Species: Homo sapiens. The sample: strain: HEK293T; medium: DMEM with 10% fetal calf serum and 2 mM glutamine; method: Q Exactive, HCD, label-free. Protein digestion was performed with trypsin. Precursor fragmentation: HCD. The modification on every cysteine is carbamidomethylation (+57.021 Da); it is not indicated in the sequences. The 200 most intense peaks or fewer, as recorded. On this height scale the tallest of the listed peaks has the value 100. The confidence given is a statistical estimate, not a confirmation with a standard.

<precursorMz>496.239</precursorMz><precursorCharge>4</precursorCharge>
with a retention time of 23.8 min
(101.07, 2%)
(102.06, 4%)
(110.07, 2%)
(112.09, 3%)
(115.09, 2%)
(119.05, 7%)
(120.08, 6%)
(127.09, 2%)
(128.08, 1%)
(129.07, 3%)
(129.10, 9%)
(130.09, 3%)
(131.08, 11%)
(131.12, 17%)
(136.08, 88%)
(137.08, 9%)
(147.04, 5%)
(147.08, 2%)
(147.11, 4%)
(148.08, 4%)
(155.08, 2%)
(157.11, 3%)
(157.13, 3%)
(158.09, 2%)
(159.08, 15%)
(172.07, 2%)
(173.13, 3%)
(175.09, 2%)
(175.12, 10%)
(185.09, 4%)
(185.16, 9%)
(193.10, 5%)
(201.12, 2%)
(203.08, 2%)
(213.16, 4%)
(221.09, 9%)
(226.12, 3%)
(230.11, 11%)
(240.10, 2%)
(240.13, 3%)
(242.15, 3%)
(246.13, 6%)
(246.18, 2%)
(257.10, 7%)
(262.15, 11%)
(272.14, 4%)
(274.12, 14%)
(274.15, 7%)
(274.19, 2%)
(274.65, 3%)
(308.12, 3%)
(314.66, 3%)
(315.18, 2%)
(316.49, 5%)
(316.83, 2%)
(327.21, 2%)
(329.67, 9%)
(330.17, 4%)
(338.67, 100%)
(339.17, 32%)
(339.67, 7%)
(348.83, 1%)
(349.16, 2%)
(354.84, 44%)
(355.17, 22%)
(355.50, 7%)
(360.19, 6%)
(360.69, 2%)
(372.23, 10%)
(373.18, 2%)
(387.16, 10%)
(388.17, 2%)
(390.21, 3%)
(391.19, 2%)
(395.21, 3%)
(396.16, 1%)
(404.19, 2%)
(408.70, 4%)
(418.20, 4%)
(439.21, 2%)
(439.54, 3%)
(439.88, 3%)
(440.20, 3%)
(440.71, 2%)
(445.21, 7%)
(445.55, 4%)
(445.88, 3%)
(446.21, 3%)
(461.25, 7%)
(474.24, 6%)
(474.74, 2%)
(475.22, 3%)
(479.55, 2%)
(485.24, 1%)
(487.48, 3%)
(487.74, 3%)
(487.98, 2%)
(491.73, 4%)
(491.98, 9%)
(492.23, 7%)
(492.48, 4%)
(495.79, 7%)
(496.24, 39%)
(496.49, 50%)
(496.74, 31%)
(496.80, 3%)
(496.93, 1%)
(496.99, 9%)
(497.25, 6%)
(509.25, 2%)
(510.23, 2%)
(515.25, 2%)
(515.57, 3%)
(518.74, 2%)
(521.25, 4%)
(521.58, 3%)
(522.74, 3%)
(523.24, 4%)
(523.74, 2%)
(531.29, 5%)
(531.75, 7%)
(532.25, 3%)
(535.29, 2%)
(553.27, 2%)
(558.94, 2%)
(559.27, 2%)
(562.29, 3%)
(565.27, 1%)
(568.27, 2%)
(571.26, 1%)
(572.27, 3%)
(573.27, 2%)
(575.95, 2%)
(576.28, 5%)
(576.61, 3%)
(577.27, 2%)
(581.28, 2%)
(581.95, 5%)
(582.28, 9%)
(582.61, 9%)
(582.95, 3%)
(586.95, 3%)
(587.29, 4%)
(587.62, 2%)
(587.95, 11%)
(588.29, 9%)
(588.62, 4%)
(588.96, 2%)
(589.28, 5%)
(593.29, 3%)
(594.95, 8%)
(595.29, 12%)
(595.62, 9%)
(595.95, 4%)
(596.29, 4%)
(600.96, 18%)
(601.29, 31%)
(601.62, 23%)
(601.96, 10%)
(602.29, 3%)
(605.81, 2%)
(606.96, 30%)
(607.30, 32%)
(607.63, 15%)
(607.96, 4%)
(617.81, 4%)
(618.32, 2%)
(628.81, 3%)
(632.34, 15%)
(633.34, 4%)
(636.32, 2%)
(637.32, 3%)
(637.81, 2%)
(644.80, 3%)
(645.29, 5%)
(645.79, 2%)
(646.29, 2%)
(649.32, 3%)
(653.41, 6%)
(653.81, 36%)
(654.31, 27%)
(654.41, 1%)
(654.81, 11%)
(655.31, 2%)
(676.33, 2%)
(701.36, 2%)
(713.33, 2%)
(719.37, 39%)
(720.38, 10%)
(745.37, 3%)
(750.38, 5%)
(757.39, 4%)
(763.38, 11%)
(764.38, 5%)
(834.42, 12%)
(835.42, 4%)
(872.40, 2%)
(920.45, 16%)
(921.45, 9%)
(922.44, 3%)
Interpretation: YGSIIDRDDRDERESR (confidence 0.99)
PTMs: none | Intensity explained: 58% | Cleavages seen: 12 of 15 | Protein: RNA-binding protein 5 (RBM5, P52756) | Protein positions: 16-31 | Order taken from the database: I5-D6, R7-D8, R10-D11
Explained peaks: imm(E) 102.06, imm(R-17) 112.09, imm(Y) 136.08, imm(Y) 13C 137.08, y1-18 157.11, y1-17 158.09, int(SI-28) 173.13, y1 175.12, a2 193.10, int(SI) 201.12, b2-18 203.08, b2 221.09, y5^3+ 226.12, y2 262.15, int(DR) 272.14, y4^2+ 274.15, y4^2+ 13C 274.65, b3 308.12, y7^3+ 316.49, y7^3+ 13C 316.83, y5-18^2+ 329.67, y5-18^2+ 13C 330.17, y5^2+ 338.67, y5^2+ 13C 339.17, y5^2+ 13C2 339.67, y8^3+ 354.84, y8^3+ 13C 355.17, y8^3+ 13C2 355.50, y3-18 373.18, int(DRD) 387.16, int(DRD) 13C 388.17, y3 391.19, y10^3+ 445.21, y10^3+ 13C 445.55, y10^3+ 13C2 445.88, y7^2+ 474.24, y7^2+ 13C 474.74, p-18^4+ 491.73, p-17^4+ 491.98, p-17^4+ 13C 492.23, p-17^4+ 13C2 492.48, p^4+ 496.24, p^4+ 13C 496.49, p^4+ 13C2 496.74, p^4+ 13C3 496.99, y12^3+ 521.25, y12^3+ 13C 521.58, y8-18^2+ 522.74, y8-17^2+ 523.24, y8-17^2+ 13C 523.74, y8^2+ 531.75, y8^2+ 13C 532.25, y13^3+ 558.94, b10-18^2+ 587.29, y14^3+ 587.95, y14^3+ 13C 588.29, y14^3+ 13C2 588.62, y14^3+ 13C3 588.96, y15^3+ 606.96, y15^3+ 13C 607.30, y15^3+ 13C2 607.63, y15^3+ 13C3 607.96, b11-18^2+ 644.80, b11-17^2+ 645.29, b11-17^2+ 13C 645.79, b11-17^2+ 13C2 646.29, b6 649.32, b11^2+ 653.81, b11^2+ 13C 654.31, b11^2+ 13C2 654.81, b11^2+ 13C3 655.31, y5 676.33, b8 920.45, b8 13C 921.45